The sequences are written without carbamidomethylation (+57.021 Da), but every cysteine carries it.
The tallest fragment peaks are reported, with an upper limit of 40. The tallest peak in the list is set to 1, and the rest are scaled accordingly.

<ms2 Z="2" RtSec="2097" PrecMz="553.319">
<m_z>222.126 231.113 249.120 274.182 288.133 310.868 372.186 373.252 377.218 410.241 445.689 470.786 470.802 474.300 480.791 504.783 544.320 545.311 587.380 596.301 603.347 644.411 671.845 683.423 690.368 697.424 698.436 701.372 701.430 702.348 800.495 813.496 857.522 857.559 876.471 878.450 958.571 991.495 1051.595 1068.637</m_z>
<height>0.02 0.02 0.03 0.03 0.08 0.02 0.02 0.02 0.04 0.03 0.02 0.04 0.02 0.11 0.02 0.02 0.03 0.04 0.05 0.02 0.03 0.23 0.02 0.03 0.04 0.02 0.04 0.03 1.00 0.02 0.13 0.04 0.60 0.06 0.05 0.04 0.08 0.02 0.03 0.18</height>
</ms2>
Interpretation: FTGVGGLTVVR (prob. 99%)
Theoretical neutral mass: 1104.6291 Da; Intensity explained: 74%; Backbone bonds with an ion: 9 of 10; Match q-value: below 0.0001; Protein match: Uncharacterized protein (CCNA_03082, A0A0H3CDW3); Location: 68-78; Neutral mass: 1104.623 Da
Ion assignments: {"b2-H2O": 231.113, "b2": 249.120, "y2": 274.182, "b3-H2O": 288.133, "y3": 373.252, "y10-H2O 2+": 470.786, "y4": 474.300, "precursor-H2O 2+": 544.320, "y5": 587.380, "y6": 644.411, "y7-H2O": 683.423, "y7": 701.430, "y8": 800.495, "y9": 857.522, "y10": 958.571}

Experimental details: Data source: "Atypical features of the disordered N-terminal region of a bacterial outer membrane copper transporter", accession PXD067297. Organism: Caulobacter vibrioides NA1000. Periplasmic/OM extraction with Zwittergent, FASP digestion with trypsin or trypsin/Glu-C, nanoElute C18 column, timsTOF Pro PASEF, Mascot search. Experimental condition: strain: NA1000; medium: PYE. For digestion, trypsin was used. Instrument of acquisition: timsTOF Pro.